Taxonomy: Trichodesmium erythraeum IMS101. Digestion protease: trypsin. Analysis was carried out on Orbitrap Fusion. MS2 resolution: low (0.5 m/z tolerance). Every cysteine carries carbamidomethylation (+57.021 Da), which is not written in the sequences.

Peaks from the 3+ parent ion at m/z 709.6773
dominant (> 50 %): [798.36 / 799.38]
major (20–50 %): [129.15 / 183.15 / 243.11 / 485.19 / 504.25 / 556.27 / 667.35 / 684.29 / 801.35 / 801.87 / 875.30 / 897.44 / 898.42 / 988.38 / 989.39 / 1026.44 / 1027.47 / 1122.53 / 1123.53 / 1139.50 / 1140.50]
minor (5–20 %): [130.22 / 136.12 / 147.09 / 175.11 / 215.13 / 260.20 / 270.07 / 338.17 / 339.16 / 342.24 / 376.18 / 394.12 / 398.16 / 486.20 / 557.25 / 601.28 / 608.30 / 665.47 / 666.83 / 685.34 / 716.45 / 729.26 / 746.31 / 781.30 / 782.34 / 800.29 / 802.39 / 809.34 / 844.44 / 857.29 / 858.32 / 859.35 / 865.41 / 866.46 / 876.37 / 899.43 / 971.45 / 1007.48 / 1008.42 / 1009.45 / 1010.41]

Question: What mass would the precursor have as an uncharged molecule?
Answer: Neutral mass: 2126.010 Da; formula: (m/z − 1.00728) × 3.

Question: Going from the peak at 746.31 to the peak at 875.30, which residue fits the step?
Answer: Difference 128.99, in line with glutamate (E) (residue mass 129.04).

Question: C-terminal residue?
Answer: R, arginine.

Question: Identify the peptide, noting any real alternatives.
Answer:
- MKDENQEILEVNQAFYR, probability 99%

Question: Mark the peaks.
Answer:
  175.11 y1
  338.17 y2
  485.19 y3
  556.27 y4
  684.29 y5
  798.36 y6
  897.44 y7
  1026.44 y8
  1139.50 y9
  260.20 b2
  504.25 b4
  746.31 b6
  875.30 b7
  988.38 b8
  665.47 b11++
  781.30 y6-NH3
  1009.45 y8-NH3
  1122.53 y9-NH3
  729.26 b6-NH3
  857.29 b7-H2O
  858.32 b7-NH3
  243.11 b2-NH3 or y3++
  136.12 imm. Y
  557.25 y4 isotope
  685.34 y5 isotope
  799.38 y6 isotope
  859.35 b7-NH3 isotope
  876.37 b7 isotope
  1010.41 y8-NH3 isotope
  1027.47 y8 isotope

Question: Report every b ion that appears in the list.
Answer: b2, b4, b6, b7, b8 and b11.

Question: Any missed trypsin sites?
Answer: After K2; 1 in total.